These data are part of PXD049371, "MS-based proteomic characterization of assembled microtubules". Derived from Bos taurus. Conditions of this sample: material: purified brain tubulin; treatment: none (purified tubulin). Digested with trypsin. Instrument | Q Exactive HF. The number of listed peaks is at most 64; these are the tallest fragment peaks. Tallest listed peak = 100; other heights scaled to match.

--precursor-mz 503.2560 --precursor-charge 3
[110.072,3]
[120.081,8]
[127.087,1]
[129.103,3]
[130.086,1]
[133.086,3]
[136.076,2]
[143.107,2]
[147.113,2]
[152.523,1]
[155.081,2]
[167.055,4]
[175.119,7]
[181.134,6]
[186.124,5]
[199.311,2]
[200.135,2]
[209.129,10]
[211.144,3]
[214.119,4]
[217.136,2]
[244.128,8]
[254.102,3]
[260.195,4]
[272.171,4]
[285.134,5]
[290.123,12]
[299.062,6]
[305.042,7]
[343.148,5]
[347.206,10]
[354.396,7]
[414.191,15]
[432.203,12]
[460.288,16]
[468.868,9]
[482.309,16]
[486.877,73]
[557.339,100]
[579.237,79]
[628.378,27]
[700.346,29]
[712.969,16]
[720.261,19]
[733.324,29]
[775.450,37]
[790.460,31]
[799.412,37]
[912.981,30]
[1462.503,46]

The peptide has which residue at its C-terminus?
R (arginine).

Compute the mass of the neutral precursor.
Neutral mass: 1506.746 Da; formula: (m/z − 1.00728) × 3.

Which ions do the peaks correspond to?
175.119 = y1 +R; 347.206 = y3 +TA; 460.288 = y4 +L; 557.339 = y5 +P; 628.378 = y6 +A; 775.450 = y7 +F; 285.134 = b2 +HF; 432.203 = b3 +F; 579.237 = b4 +M[Oxidation]; 290.123 = b4++; 414.191 = b3-H2O; 127.087 = internal PG-CO; 155.081 = internal PG; 211.144 = internal PL; 110.072 = imm(H); 120.081 = imm(F)

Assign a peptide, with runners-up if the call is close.
HFFM[Oxidation]PGFAPLTAR, high

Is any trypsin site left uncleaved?
Count: 0.

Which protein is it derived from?
Tubulin beta-6 chain (TUBB6, Q2HJ81), residues 264 to 276; number of other genes with the same peptide: 1.